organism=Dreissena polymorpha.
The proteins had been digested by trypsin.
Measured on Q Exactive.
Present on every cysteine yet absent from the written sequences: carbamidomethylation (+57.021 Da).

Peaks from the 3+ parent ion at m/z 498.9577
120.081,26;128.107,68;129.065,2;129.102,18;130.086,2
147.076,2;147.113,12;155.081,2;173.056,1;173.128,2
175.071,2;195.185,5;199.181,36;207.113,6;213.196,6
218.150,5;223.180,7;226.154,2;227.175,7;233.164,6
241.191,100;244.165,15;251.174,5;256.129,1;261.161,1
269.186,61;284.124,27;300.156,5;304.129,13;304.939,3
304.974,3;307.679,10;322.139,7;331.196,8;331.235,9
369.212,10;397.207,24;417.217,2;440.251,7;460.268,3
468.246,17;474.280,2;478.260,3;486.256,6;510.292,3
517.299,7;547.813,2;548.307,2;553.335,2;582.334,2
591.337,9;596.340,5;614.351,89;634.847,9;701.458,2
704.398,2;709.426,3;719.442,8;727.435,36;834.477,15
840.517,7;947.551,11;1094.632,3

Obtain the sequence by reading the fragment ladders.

Given a precursor m/z of 498.9577 and a charge of 3+, the neutral mass equals 1493.851 Da.

y ions: C-terminus first, starting mass water plus a proton (19.018):
y1 147.113: +128.095 = K
y2 244.165: +97.052 = P
y3 331.196: +87.031 = S
y4 478.260: +147.064 = F
y6 719.442: +241.182 = a gap (could be K + L/I, in either order)
y7 834.477: +115.035 = D
y8 947.551: +113.074 = L/I
y9 1094.632: +147.081 = F
The gap from the last y ion to the whole peptide (MH+) is 400.23, which corresponds to a gap that this step does not resolve

b ladder as read from the N-terminus, with a proton (1.007) as the base:
b2 227.175: +226.168 = possibly L/I + L/I
b 548.307: +321.132 = a gap that this step does not resolve

The complement of y 1094.632 lies 174.06 from b 227.175: possibly S + S

Sequence with mass gaps: [226.168][174.06]FLD[241.182]FSPK. Each L may be isoleucine.

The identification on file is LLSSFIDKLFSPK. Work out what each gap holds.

Gap 226.168 -> LL (226.168)
Gap 174.06 -> SS (174.064)
Gap 241.182 -> KL (241.179)
The whole peptide comes to 1493.849 Da, against 1493.851 measured.

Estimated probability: 99%
Peaks accounted for: 120.081 = immonium F, 129.102 = y1-H2O, 130.086 = y1-NH3, 147.113 = y1, 199.181 = a2, 226.154 = y2-H2O, 227.175 = b2, 244.165 = y2, 304.129 = internal-SSF-H2O, 322.139 = internal-SSF, 331.196 = y3, 474.280 = y8^2, 478.260 = y4, 547.813 = y9^2, 548.307 = b5, 591.337 = y10^2, 634.847 = y11^2, 719.442 = y6, 834.477 = y7, 947.551 = y8, 1094.632 = y9